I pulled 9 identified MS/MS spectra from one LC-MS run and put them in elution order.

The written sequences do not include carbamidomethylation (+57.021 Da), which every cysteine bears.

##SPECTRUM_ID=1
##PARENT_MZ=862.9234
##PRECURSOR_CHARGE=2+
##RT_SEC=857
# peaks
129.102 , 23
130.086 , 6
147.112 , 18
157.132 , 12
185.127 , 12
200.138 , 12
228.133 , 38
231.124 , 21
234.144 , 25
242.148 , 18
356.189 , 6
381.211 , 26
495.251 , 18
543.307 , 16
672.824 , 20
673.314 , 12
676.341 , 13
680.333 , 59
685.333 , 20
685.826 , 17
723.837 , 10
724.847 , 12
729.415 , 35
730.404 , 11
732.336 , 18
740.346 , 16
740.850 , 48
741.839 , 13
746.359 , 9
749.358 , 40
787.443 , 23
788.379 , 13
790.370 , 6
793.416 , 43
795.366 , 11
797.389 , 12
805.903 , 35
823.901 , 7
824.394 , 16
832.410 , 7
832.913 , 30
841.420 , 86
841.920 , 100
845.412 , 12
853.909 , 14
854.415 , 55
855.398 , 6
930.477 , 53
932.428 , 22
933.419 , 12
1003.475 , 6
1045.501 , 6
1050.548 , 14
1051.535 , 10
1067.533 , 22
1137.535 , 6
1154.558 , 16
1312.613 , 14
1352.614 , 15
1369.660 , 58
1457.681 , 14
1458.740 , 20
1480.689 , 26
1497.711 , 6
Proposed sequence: [+43.0058]-AIQGGTSHHLGQNFSK
Conf.: secure, 99%
Also possible: nothing close
Modifications: carbamylation on the N-terminus
Chemical formula: C73H113N25O24
Monoisotopic mass: 1723.8390 Da
Species: Homo sapiens
Fragment matches:
129.102  y1-H2O
130.086  y1-NH3
147.112  y1
200.138  a2
228.133  b2
234.144  y2
242.148  IQ internal
356.189  b3
381.211  y3
495.251  y4
672.824  b13 2+
680.333  y6
685.333  y13 2+
740.346  y14-H2O 2+
740.850  y14-NH3 2+
746.359  b14 2+
749.358  y14 2+
793.416  y7
795.366  b8
797.389  y15-NH3 2+
805.903  y15 2+
853.909  p-H2O 2+
854.415  p-NH3 2+
930.477  y8
932.428  b9
1045.501  b10
1067.533  y9
1137.535  y10-NH3
1154.558  y10
1352.614  y13-NH3
1369.660  y13
1480.689  y14-NH3
1497.711  y14

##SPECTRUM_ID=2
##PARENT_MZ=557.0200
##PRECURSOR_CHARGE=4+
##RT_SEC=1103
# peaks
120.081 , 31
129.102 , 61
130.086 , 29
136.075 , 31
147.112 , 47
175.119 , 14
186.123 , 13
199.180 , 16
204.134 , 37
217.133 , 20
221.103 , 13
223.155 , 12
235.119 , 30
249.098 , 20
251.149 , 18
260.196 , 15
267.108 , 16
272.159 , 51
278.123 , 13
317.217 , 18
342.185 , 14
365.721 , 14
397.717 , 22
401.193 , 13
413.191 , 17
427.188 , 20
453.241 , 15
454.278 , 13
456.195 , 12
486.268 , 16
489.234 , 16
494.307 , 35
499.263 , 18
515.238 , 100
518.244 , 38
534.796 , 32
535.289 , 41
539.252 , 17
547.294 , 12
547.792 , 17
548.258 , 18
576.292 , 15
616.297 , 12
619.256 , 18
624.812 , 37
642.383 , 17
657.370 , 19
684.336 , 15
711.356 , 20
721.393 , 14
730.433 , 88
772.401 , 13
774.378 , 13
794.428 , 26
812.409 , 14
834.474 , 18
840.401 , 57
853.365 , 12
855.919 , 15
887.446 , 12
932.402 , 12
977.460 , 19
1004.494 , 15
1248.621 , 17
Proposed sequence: [+42.0106]-GVAMNPVEHPFGGGNHQHIGK
Conf.: secure, 99%
Also possible: nothing close
Modifications: acetylation on the N-terminus
Chemical formula: C97H145N31O28S
Monoisotopic mass: 2224.0596 Da
Species: Homo sapiens
Fragment matches:
120.081  F immonium
129.102  y1-H2O
130.086  y1-NH3
147.112  y1
186.123  y2-H2O
204.134  y2
317.217  y3
401.193  b4
454.278  y4
489.234  b9 2+
515.238  b5
576.292  y11 2+
616.297  y12-NH3 2+
624.812  y12 2+
711.356  b7
840.401  b8
855.919  y16 2+
977.460  b9
1004.494  y10
1248.621  y12

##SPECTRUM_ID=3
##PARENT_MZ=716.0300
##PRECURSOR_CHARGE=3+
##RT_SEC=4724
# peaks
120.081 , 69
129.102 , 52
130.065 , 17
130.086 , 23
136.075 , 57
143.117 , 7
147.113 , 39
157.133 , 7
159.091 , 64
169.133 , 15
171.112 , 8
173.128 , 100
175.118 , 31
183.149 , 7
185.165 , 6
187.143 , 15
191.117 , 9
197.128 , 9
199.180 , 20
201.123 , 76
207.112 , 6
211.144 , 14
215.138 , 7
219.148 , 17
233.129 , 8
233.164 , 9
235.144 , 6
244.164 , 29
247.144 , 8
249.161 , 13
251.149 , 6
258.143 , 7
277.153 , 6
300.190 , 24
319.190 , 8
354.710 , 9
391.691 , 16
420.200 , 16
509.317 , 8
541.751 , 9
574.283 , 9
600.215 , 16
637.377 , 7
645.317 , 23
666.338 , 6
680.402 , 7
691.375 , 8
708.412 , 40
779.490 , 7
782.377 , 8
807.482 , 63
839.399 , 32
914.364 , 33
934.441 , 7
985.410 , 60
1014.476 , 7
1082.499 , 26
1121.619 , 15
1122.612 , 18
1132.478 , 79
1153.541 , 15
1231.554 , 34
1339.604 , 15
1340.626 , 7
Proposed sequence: [+43.0058]-RIPVQAVWAGWGHASENPK
Conf.: probable, 90%
Also possible: nothing close
Modifications: carbamylation on the N-terminus
Chemical formula: C97H144N30O26
Monoisotopic mass: 2145.0868 Da
Fragment matches:
129.102  y1-H2O
130.086  y1-NH3
147.113  y1
159.091  W immonium
244.164  y2
319.190  b5 2+
354.710  b6 2+
391.691  y7 2+
420.200  y8 2+
509.317  b4
541.751  y10 2+
574.283  y5
637.377  b5
645.317  y6
708.412  b6
779.490  a7
782.377  y7
807.482  b7
839.399  y8
1082.499  y10
1121.619  b10
1153.541  y11
1339.604  y12

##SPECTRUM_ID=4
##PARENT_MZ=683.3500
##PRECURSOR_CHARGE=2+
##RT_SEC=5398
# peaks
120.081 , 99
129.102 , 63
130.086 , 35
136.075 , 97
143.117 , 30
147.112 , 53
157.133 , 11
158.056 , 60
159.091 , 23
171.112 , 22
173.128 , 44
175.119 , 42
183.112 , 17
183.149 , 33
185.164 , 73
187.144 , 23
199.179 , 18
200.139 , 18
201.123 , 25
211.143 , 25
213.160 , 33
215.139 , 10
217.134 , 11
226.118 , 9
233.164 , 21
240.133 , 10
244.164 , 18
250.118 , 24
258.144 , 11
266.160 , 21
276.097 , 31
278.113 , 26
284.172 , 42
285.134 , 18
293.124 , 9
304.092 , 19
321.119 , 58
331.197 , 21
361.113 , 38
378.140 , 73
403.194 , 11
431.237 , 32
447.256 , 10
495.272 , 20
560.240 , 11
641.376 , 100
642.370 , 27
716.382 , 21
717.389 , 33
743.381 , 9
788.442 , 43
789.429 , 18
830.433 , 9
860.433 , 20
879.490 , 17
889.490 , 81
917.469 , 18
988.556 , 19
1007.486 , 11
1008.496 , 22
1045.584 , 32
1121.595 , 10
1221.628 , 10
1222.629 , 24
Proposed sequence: [+43.0058]-NYGVTFPIFHK
Conf.: secure, 99%
Also possible: nothing close
Modifications: carbamylation on the N-terminus
Chemical formula: C66H92N16O16
Monoisotopic mass: 1364.6877 Da
Species: Homo sapiens
Fragment matches:
120.081  F immonium
129.102  y1-H2O
130.086  y1-NH3
136.075  Y immonium
147.112  y1
158.056  b1
173.128  VT-CO internal
183.112  VT-H2O internal
183.149  PI-CO internal
201.123  VT internal
211.143  PI internal
240.133  GVT-H2O internal
258.144  GVT internal
266.160  y2-H2O
284.172  y2
285.134  FH internal
293.124  a2
304.092  b2-NH3
321.119  b2
361.113  b3-NH3
378.140  b3
431.237  y3
495.272  PIFH internal
560.240  b5-H2O
641.376  y5
788.442  y6
889.490  y7
988.556  y8
1045.584  y9

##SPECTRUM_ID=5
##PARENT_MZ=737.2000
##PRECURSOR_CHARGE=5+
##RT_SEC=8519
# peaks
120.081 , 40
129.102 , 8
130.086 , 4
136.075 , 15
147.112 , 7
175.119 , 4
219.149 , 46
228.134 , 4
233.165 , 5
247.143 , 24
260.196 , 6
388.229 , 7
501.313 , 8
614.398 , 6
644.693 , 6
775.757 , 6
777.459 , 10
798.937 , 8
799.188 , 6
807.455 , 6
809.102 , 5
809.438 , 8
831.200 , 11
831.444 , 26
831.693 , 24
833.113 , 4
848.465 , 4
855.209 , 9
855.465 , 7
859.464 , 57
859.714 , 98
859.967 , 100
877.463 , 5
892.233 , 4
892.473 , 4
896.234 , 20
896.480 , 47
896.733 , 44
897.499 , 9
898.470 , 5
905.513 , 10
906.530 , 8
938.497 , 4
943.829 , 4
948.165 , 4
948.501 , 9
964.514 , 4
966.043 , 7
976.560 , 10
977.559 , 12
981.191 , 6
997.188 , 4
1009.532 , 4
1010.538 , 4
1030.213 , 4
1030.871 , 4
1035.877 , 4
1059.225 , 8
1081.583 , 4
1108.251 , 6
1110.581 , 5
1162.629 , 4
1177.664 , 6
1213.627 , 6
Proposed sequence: VFLENVIRDAVTYTEHAKRKTVTAMDVVYALK via the M+1 peak
Conf.: probable, 85%
Also possible: VFLEN[+0.9840]VIRDAVTYTEHAKRKTVTAMDVVYALK, outside chance, 5%
The extra dalton could be deamidation or an isotope peak.
Modifications: none
Chemical formula: C166H270N44O48S
Monoisotopic mass: 3679.9760 Da
Species: Homo sapiens
Fragment matches under the best match:
120.081  F immonium
129.102  y1-H2O
130.086  y1-NH3
136.075  Y immonium
147.112  y1
219.149  a2
247.143  b2
260.196  y2
807.455  y7
809.102  y21 3+
809.438  y21 3+ 13C
938.497  y8
966.043  y17 2+
997.188  b26 3+
1009.532  y9
1010.538  y9 13C
1030.213  b27 3+
1110.581  y10
1162.629  y20 2+

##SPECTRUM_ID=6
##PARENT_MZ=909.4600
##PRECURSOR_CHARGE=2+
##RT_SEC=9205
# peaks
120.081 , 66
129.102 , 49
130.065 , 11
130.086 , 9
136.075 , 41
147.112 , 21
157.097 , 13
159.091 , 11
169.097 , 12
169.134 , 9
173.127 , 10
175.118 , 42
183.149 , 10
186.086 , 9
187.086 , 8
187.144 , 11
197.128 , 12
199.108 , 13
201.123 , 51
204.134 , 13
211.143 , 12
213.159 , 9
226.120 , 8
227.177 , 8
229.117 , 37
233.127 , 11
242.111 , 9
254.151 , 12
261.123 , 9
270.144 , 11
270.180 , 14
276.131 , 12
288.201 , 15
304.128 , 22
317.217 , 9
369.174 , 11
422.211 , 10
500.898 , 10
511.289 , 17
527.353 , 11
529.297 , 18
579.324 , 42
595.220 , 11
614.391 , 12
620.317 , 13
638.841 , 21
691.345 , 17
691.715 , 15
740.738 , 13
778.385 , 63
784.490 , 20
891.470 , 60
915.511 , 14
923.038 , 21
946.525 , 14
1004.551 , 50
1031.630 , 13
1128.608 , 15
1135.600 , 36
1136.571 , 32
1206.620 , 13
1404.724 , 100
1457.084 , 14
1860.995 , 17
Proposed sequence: N[+0.9840]IANPTAMLLSASNMLR
Conf.: secure, 98%
Also possible: nothing close
Modifications: deamidation on N1
Chemical formula: C76H132N22O25S2
Monoisotopic mass: 1816.9175 Da
Species: Homo sapiens
Fragment matches:
175.118  y1
201.123  a2
229.117  b2
270.144  PTA internal
288.201  y2
620.317  y5
691.345  y6
778.385  y7
891.470  y8
1004.551  y9
1135.600  y10
1206.620  y11
1404.724  y13

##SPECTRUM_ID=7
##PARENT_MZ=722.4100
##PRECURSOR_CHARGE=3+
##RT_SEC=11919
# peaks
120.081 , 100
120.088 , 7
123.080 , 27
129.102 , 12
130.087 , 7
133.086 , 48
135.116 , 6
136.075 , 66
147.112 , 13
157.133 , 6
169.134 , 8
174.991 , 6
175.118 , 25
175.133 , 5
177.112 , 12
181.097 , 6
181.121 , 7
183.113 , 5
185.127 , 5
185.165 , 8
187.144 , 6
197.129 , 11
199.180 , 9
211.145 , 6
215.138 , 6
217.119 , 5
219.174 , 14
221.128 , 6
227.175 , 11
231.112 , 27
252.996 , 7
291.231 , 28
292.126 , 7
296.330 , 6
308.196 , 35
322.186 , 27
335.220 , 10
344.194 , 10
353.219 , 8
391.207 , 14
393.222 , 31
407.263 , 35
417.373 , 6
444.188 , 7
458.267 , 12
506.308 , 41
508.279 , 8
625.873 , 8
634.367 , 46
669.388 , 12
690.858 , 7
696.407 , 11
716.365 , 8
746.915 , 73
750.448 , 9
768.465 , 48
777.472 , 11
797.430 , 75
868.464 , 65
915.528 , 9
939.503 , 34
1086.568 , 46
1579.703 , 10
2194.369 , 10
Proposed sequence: [+42.0106]-IRFTLPPLVFAAYQLAFR
Conf.: secure, 99%
Also possible: nothing close
Modifications: acetylation on the N-terminus
Chemical formula: C107H161N25O23
Monoisotopic mass: 2164.2197 Da
Species: Homo sapiens
Fragment matches:
120.081  F immonium
136.075  Y immonium
157.133  LA-CO internal
175.118  y1
185.127  LA internal
187.144  TL-CO internal
197.129  TL-H2O internal
211.145  LP internal
215.138  TL internal
292.126  YQ internal
308.196  LPP internal
322.186  y2
393.222  y3
407.263  PPLV internal
506.308  y4
634.367  y5
746.915  y13 2+
797.430  y6
868.464  y7
939.503  y8
1086.568  y9

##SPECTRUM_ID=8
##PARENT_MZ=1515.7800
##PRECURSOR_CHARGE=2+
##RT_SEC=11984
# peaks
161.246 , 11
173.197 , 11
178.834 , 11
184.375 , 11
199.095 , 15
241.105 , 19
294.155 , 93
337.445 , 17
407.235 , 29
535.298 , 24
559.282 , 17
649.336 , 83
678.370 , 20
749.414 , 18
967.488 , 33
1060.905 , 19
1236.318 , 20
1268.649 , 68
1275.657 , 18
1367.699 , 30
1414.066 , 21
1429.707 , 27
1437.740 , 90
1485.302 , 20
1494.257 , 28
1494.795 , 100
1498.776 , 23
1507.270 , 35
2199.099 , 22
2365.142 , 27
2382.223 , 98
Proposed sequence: [+43.0058]-LHIQNPSFSQINQLVSTIMSASTTTLR
Conf.: probable, 90%
Also possible: nothing close
Modifications: carbamylation on the N-terminus
Chemical formula: C130H216N38O43S
Monoisotopic mass: 3029.5604 Da
Fragment matches:
294.155  b2
407.235  b3
535.298  b4
649.336  b5
678.370  y6
749.414  y7
967.488  y9
1268.649  y12
1367.699  y13
1437.740  y26 2+
1507.270  p-NH3 2+
2382.223  y22

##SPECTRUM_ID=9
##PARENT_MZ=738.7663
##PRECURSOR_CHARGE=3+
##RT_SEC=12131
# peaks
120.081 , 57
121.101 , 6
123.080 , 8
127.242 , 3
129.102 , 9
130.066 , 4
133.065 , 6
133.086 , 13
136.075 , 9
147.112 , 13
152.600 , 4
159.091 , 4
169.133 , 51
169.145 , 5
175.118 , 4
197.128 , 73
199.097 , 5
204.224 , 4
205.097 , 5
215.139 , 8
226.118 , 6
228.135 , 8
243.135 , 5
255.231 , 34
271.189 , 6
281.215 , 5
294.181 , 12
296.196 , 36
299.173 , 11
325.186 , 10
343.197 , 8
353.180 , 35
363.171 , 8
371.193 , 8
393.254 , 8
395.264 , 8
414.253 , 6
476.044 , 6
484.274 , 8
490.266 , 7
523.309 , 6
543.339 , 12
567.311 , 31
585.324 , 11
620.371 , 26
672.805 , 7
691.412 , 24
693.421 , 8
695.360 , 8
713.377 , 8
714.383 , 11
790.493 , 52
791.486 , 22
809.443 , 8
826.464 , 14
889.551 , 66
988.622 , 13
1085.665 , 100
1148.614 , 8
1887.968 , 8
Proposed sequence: Q[+0.9840]IQITQLFGVPVVVALNVFK
Conf.: probable, 95%
Also possible: nothing close
Modifications: deamidation on Q1
Chemical formula: C106H172N24O27
Monoisotopic mass: 2213.2824 Da
Species: Homo sapiens
Fragment matches:
120.081  F immonium
129.102  y1-H2O
147.112  y1
197.128  y3 2+
205.097  FG internal
215.139  a2
228.135  LN internal
243.135  b2
294.181  y2
296.196  VPV internal
299.173  ALN internal
343.197  a3
353.180  b3-H2O
371.193  b3
393.254  y3
395.264  VPVV internal
484.274  b4
490.266  y4-NH3
543.339  y10 2+
567.311  b5-H2O
585.324  b5
620.371  y5
691.412  y6
695.360  b6-H2O
713.377  b6
790.493  y7
809.443  b7-NH3
826.464  b7
889.551  y8
988.622  y9
1085.665  y10

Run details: Source organism: Homo sapiens. Experimental condition: run type: fraction series; strain: HEK293; material: cells; dose: 1 mg peptide; fraction: 06. Enzyme used for proteolysis: trypsin. Spectra were acquired by HCD fragmentation.